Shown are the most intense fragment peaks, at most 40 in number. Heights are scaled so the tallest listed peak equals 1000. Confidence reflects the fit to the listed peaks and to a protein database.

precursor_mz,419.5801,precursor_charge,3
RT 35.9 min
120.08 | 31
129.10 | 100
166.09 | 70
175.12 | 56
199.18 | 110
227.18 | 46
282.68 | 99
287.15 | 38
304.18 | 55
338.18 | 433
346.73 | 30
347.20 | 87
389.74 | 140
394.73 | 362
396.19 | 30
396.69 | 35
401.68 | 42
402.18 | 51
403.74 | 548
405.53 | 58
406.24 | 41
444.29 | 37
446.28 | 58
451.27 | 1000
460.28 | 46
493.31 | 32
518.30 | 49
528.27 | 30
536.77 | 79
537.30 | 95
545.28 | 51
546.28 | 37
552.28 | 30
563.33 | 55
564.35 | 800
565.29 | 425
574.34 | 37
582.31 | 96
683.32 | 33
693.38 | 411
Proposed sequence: FRNFKIIYR
Probability: 0.99
Modified residues: none | Explained intensity: 80% | Bond coverage: 6 of 8 | Protein match: AP-2 complex subunit sigma (AP2S1, P53680) | Protein's organism: Homo sapiens | Residues whose order the peaks leave open: F1-R2, N3-F4
Assigned peaks: {"Imm-F": 120.08, "y1": 175.12, "int. II-28": 199.18, "int. II": 227.18, "y4(2+)": 282.68, "b2-17": 287.15, "b2": 304.18, "y2": 338.18, "y5(2+)": 346.73, "b5(2+)": 347.20, "b6-18(2+)": 394.73, "b6(2+)": 403.74, "y3": 451.27, "b7(2+)": 460.28, "a4": 537.30, "y4": 564.35, "b4": 565.29, "b5": 693.38}

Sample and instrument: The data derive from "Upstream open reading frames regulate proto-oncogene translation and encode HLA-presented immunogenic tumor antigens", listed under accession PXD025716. Sample organism: Homo sapiens. Experimental condition: material: CD34-enriched hematopoietic progenitor cells from mobilized blood; clinical group: benign (no hematological malignancy); extract: HLA class I peptides (W6/32 immunoaffinity); method: nano-LC-MS/MS, Orbitrap Fusion Lumos, CID, positive. Keep in mind that nobody digested this sample with a protease before measuring it. Method used for fragmentation: CID.